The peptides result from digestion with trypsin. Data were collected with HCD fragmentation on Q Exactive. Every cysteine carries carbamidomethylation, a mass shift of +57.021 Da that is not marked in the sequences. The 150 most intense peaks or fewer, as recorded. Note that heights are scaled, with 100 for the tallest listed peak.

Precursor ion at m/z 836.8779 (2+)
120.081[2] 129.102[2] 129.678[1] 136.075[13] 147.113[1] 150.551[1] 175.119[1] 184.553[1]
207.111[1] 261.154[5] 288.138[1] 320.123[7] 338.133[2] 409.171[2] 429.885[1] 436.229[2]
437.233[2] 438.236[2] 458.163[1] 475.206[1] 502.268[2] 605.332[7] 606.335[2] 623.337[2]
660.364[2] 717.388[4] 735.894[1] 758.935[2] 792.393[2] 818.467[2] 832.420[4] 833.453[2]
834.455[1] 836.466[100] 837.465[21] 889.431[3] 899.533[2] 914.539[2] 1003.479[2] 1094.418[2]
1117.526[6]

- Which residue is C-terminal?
  Lysine (K)

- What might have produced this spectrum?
  SSYAFNNGN(deam)GATNLNK
How sure: 0.98

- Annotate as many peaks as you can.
  F immonium	120.08
y1-H2O	129.10
Y immonium	136.08
y1	147.11
y2	261.15
b3-H2O	320.12
b3	338.13
b4	409.17
y6	660.36
y7	717.39
y8	832.42
y9	889.43
y10	1003.48
y11	1117.53

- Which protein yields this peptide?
  Deadenylation-dependent mRNA-decapping factor PAT1 (PAT1, P25644), residues 456 to 471.

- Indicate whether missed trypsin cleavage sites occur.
  It has none.

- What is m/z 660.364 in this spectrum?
  Ion: y6. m/z: 660.364. Corresponds to the last 6 residues (ATNLNK), charge 1+.